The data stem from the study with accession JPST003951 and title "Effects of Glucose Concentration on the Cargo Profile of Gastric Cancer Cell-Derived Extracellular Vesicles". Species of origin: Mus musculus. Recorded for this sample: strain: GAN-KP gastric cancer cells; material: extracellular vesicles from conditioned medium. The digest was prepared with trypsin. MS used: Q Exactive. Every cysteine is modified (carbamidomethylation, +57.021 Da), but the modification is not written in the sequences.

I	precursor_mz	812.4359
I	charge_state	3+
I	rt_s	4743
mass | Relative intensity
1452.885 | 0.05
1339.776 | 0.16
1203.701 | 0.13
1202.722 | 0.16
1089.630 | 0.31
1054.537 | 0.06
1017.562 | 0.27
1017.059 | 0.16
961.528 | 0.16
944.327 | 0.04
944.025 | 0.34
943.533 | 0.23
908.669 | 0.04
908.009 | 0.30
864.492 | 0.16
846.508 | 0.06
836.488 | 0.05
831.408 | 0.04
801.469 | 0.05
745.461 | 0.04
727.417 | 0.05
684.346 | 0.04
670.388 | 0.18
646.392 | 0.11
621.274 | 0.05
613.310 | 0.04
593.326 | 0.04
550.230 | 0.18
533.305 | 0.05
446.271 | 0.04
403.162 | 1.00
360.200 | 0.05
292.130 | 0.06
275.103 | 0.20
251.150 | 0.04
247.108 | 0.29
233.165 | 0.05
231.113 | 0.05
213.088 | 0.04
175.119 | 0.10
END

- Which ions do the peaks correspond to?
  175.119 is y1 | 446.271 is y4 | 533.305 is y5 | 646.392 is y6 | 745.461 is y7 | 846.508 is y8 | 961.528 is y9 | 1089.630 is y10 | 1202.722 is y11 | 1339.776 is y12 | 670.388 is y12++ | 864.492 is y16++ | 908.009 is y17++ | 943.533 is y18++ | 1017.059 is y19++ | 275.103 is b2 | 403.162 is b3 | 550.230 is b4 | 621.274 is b5 | 247.108 is a2 | 251.150 is int LH | 292.130 is int YQ | 1017.562 is y19++ isotope

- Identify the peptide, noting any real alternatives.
  [-17.0265]-QYQFASGAFLHIKDTVLSALSR [0.99]

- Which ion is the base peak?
  m/z 403.162 is due to b3, that is, the first 3 residues (QYQ), charge 1+.

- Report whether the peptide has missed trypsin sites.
  1 left uncut: after K13.

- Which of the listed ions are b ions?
  b2, b3, b4 and b5.

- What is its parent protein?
  Programmed cell death 6-interacting protein (Pdcd6ip, Q9WU78), residues 152 to 173.